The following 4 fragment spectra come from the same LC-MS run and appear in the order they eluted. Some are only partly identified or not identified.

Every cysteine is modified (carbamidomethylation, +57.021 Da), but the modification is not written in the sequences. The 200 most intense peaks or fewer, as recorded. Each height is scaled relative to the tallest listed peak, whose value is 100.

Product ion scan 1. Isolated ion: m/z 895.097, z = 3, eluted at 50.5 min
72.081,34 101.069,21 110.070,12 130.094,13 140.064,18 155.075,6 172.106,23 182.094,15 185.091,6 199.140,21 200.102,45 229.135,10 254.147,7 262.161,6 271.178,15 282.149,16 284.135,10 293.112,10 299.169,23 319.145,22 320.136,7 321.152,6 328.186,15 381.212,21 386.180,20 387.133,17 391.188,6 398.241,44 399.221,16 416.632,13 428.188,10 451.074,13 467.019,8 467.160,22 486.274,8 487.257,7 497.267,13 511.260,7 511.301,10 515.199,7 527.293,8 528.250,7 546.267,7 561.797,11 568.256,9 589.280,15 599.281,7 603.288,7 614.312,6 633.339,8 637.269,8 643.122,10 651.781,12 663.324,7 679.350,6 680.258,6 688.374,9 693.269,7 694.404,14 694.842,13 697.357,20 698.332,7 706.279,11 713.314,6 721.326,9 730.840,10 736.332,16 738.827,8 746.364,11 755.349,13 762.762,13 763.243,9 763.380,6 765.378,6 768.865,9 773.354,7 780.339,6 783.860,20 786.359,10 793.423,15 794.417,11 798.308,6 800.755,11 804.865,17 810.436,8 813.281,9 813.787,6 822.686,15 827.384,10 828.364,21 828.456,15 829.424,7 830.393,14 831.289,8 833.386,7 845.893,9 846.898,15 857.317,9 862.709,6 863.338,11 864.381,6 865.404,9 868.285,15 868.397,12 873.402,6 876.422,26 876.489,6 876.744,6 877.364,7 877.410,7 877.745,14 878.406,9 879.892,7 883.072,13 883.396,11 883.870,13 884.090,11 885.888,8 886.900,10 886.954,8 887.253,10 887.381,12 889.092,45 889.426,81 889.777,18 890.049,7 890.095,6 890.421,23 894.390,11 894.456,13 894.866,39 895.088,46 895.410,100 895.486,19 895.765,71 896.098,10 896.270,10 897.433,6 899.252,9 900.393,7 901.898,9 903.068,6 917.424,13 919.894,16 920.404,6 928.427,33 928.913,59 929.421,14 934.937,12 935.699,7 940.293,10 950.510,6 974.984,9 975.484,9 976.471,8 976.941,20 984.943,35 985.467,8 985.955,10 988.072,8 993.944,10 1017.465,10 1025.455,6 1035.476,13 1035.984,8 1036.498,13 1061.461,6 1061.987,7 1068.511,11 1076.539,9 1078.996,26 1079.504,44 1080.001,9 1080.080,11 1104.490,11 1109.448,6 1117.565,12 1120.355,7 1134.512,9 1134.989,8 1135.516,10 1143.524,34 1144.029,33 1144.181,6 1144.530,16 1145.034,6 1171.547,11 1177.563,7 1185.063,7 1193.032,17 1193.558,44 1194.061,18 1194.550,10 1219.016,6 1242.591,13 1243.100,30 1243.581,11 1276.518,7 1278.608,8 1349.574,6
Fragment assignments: none made
Suggested sequence: none found

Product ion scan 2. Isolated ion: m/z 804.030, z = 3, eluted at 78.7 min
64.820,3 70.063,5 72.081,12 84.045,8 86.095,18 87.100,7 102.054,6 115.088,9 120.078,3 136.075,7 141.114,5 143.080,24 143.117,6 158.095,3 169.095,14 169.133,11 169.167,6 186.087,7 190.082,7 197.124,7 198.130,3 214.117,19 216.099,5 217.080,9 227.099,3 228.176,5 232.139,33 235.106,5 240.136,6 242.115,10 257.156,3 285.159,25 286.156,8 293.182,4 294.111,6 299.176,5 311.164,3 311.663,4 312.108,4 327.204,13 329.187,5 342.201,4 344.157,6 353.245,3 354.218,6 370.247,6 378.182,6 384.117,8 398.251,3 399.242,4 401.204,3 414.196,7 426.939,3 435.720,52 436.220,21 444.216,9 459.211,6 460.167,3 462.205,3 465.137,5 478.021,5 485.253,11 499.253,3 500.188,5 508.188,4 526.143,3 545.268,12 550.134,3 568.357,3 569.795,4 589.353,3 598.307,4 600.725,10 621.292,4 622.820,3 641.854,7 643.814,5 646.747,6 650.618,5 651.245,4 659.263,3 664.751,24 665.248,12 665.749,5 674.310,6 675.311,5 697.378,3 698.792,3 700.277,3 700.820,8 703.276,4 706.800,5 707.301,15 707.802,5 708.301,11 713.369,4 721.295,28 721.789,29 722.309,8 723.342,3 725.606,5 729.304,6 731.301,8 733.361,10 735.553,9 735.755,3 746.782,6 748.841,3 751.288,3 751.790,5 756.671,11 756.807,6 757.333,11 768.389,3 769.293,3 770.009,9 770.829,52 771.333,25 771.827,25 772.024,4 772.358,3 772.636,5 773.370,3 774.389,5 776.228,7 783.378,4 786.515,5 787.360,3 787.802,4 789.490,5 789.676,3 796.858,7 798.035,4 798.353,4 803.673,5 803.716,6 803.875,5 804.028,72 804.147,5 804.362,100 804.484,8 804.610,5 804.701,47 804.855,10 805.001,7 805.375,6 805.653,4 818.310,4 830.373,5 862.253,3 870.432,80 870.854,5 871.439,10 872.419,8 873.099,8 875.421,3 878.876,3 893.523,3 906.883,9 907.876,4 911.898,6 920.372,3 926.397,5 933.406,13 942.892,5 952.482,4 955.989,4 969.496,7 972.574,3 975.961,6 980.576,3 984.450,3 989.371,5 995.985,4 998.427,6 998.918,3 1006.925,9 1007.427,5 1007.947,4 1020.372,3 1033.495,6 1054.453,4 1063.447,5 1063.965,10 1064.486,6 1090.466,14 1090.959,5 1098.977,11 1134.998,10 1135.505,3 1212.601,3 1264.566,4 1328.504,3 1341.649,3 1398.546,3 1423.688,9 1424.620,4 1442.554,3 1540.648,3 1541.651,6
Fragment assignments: y2 +GR = 232.139 | y4 +PD = 444.216 | y5 +T = 545.268 | y6 +E = 674.310 | y7 +V = 773.370 | y8 +P = 870.432 | y8++ = 435.720 | y9 +V = 969.496 | y9++ = 485.253 | y16++ = 906.883 | y18++ +EA = 1006.925 | y19++ +I = 1063.447 | y20++ +A = 1098.977 | y21+++ +A = 756.671 | b2 +AA = 143.080 | b3 +A = 214.117 | b4 +A = 285.159 | b7 +IEA = 598.307 | b13 = 1328.504 | b15 +IV = 1540.648 | y1-NH3 = 158.095 | y7-H2O++ = 378.182 | y9-NH3 = 952.482 | y17-H2O++ = 933.406 | y18-NH3++ = 998.427 | y19-H2O++ = 1054.453 | y20-NH3++ = 1090.466 | a2 = 115.088 | p-H2O+++ = 798.035 | p-NH3+++ = 798.353 | p+++ = 804.028 | internal AAAI = 327.204 | internal EIV = 342.201 | P immonium = 70.063 | V immonium = 72.081 | E-H2O immonium = 84.045 | L/I immonium = 86.095 | E immonium = 102.054 | F immonium = 120.078 | y8++ 13C = 436.220 | p+++ 13C = 804.362 | p+++ 13C2 = 804.701 | y8 13C = 871.439 | y18++ 13C = 1007.427 | y20-NH3++ 13C = 1090.959 | b15 13C = 1541.651
Suggested sequence: AAAAIEAGDFDEEIVPVETPDGR + a calcium ion in place of two protons (+37.947 Da) (site open), 90%

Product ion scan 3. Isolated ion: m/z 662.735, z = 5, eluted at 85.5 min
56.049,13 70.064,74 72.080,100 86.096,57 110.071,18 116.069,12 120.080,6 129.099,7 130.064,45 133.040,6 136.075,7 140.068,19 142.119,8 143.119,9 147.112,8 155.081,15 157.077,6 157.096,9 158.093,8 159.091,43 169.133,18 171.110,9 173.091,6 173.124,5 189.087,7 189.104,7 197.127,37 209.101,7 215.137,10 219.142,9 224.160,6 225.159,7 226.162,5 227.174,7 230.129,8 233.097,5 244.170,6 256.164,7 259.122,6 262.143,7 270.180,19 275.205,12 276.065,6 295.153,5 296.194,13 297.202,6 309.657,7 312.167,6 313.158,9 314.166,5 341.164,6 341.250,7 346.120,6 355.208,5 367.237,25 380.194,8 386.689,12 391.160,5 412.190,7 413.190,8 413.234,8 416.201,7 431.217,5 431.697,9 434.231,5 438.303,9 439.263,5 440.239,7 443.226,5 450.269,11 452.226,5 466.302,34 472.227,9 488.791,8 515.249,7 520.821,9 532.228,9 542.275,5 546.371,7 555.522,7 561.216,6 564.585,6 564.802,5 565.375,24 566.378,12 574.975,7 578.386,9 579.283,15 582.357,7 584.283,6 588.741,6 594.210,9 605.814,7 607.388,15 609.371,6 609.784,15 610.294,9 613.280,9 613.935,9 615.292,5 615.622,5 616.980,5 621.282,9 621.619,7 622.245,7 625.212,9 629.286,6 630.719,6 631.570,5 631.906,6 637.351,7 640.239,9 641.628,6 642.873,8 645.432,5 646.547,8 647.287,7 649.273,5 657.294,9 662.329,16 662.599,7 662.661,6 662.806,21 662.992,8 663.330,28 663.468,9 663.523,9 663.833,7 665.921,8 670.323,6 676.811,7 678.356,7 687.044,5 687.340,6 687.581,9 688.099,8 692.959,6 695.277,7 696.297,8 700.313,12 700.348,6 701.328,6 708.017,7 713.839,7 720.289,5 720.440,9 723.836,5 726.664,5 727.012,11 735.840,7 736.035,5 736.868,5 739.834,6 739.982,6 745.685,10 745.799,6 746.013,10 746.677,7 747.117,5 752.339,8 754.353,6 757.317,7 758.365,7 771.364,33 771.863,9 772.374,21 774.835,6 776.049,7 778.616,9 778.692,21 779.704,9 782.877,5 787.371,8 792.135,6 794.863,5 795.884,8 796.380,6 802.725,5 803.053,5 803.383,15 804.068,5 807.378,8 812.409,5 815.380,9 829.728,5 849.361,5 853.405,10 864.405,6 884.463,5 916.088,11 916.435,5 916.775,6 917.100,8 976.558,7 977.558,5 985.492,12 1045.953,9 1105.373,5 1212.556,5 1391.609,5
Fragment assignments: y1 +K = 147.112 | y3 +HA = 355.208 | y5 +EE = 613.280 | y6 +S = 700.313 | y7 +A = 771.364 | y9 +TL = 985.492 | y12 +CDM = 1391.609 | y12++ = 696.297 | y20+++ = 726.664 | y21+++ +G = 745.685 | y22+++ +V = 778.692 | y24+++ +WA = 864.405 | b2 +PV = 197.127 | b3 +V = 296.194 | b4 +A = 367.237 | b5 +V = 466.302 | b6 +V = 565.375 | b10 = 976.558 | a2 = 169.133 | a5 = 438.303 | internal VA-CO = 143.119 | internal PG = 155.081 | internal VG = 157.096 | internal VA = 171.110 | internal HA = 209.101 | internal TL = 215.137 | internal MT = 233.097 | internal VVA = 270.180 | internal CD = 276.065 | P immonium = 70.064 | V immonium = 72.080 | L/I immonium = 86.096 | H immonium = 110.071 | W immonium = 159.091 | b6 13C = 566.378 | y21+++ 13C = 746.013 | y7 13C = 772.374 | b10 13C = 977.558
Suggested sequence: PVVAVVPGWAVGGGHSLHVVCDMTLASEEHAK, 90%
Calculated monoisotopic mass: 3308.6434 Da
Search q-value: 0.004

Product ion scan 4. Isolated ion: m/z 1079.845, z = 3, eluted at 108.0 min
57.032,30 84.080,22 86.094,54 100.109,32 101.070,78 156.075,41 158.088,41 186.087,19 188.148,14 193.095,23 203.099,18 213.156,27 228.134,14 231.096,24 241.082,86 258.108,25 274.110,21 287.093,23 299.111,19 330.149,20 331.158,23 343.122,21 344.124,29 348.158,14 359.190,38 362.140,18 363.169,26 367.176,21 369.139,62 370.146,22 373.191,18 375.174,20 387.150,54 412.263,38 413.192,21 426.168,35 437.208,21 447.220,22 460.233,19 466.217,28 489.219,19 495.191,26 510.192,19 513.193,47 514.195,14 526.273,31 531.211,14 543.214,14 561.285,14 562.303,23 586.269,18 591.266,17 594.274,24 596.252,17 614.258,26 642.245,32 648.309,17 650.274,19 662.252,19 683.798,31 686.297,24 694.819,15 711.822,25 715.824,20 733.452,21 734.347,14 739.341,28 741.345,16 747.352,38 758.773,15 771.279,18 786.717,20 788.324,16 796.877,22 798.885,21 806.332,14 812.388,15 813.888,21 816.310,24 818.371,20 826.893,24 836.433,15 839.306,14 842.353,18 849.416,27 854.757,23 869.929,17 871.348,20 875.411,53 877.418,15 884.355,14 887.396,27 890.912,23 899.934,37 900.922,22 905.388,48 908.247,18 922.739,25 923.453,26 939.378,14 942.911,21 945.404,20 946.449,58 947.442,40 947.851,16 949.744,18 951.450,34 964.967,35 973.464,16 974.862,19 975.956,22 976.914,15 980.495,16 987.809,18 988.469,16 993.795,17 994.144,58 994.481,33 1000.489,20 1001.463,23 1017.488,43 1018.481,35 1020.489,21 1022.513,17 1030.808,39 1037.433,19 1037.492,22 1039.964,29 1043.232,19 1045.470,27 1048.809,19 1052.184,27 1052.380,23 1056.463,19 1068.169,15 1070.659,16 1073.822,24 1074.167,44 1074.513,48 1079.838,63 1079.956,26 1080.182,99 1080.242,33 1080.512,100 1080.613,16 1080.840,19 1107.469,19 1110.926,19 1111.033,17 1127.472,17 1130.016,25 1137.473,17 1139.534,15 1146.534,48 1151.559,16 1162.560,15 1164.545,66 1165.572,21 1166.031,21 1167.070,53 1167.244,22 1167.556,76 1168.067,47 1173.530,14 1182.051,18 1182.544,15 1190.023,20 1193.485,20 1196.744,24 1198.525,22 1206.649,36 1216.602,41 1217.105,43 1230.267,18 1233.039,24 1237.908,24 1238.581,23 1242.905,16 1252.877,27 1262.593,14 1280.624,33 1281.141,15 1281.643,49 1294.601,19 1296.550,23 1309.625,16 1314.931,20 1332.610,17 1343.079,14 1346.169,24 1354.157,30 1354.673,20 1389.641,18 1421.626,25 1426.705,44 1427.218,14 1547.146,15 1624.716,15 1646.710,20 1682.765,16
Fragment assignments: y3 +PDK = 359.190 | y4 +T = 460.233 | y5 +T = 561.285 | y7 +GE = 747.352 | y9 +GA = 875.411 | y10 +A = 946.449 | y11 +A = 1017.488 | y12 +F = 1164.545 | y19++ = 964.967 | y20++ +A = 1000.489 | y23++ +GYL = 1167.070 | y24++ +V = 1216.602 | y25++ +Q = 1280.624 | y26++ +F = 1354.157 | b3 +EEQ = 387.150 | b5 +GS = 531.211 | b7 +FQ = 806.332 | b8 +V = 905.388 | b11 +GYL = 1238.581 | b12 +A = 1309.625 | y12-H2O = 1146.534 | b2-H2O = 241.082 | b3-H2O = 369.139 | b4-H2O = 426.168 | b5-H2O = 513.193 | b7-H2O = 788.324 | b8-H2O = 887.396 | b9-NH3 = 945.404 | b10-H2O = 1107.469 | a2 = 231.096 | p-H2O+++ = 1073.822 | p+++ = 1079.838 | internal GAG = 186.087 | internal AGE = 258.108 | internal SFQ = 363.169 | K-NH3 immonium = 84.080 | L/I immonium = 86.094 | Q immonium = 101.070 | b3-H2O 13C = 370.146 | b5-H2O 13C = 514.195 | p+++ 13C = 1080.182 | p+++ 13C2 = 1080.512 | p+++ 13C3 = 1080.840 | y24++ 13C = 1217.105
Suggested sequence: EEQGSFQVGYLAGLLTTQEFAAGAGETTPDK with a sodium ion in place of a proton (+21.982 Da); the site is not settled, 40%

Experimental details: The sample analysed here came from Haloferax mediterranei ATCC 33500. Conditions of this sample: strain: R-4 (ATCC 33500); material: membrane fraction (detergent micelles); genotype: wild type; treatment: anaerobic with 50 mM nitrate (denitrifying); time: 6 days anaerobic incubation; medium: 20% salt water with 0.5% yeast extract; extract: Triton X-100 solubilised membrane proteins; method: reversed-phase peptide LC, positive ESI QTOF, Auto MS/MS. Cleaved with trypsin. The method of fragmentation was CID.